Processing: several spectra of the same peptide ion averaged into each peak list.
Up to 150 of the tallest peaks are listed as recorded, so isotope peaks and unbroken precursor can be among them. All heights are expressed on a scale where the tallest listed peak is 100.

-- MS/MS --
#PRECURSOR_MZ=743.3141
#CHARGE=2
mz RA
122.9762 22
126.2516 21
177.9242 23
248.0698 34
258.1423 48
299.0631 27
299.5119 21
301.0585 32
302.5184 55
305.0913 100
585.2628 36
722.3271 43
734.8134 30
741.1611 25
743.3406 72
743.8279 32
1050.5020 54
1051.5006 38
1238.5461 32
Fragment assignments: 585.2628 y5; 722.3271 y6 +H; 1050.5020 y9 +SLQ; 1238.5461 y11 +GM; 248.0698 b2 +C(cam)S; 305.0913 b3 +G; 258.1423 y2-H2O; 734.8134 p-NH3++; 1051.5006 y9 M+1
Peptide call: C(cam)SGMSLQHGHDEK, 90%
Molecular formula: C58H92N20O22S2
Protein's organism: Escherichia coli
Order not fixed by the main ion series: C1-S2, S5-Q7, G9-K13

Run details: Sample source (organism): Escherichia coli. Precursor fragmentation: HCD.